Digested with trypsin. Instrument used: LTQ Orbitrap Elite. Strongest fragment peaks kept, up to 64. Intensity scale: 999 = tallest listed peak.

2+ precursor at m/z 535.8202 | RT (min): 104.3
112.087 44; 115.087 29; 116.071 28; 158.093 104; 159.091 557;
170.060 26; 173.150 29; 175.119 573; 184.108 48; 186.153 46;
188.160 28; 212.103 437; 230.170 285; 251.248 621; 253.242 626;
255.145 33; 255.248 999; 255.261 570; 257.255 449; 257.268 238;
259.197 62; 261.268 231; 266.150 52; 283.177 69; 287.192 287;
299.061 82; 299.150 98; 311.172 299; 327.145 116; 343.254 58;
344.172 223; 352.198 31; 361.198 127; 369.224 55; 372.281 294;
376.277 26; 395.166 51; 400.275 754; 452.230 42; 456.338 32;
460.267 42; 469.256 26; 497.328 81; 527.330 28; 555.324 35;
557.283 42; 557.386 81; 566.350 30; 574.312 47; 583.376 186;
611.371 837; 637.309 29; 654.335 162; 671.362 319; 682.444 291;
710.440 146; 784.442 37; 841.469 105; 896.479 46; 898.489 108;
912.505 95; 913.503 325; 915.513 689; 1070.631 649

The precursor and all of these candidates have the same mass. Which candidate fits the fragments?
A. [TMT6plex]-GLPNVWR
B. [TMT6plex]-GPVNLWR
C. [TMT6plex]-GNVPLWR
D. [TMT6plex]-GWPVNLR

A fits best. The b and y ion matches total 11 for A, 5 for B, 5 for C and 3 for D.

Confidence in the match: 0.99
Assignments: 611.371 b4 | 400.275 b2 | 1070.631 precursor | 175.119 y1 | 159.091 immonium W | 671.362 y5 | 311.172 internal-PNV | 372.281 a2 | 682.444 a5 | 287.192 b1 | 230.170 tag ion | 344.172 y2-NH3 | 583.376 a4 | 654.335 y5-NH3 | 710.440 b5 | 361.198 y2 | 158.093 y1-NH3 | 497.328 b3 | 259.197 a1 | 574.312 y4 | 112.087 immonium R-NH3 | 460.267 y3 | 557.283 y4-NH3 | 784.442 y6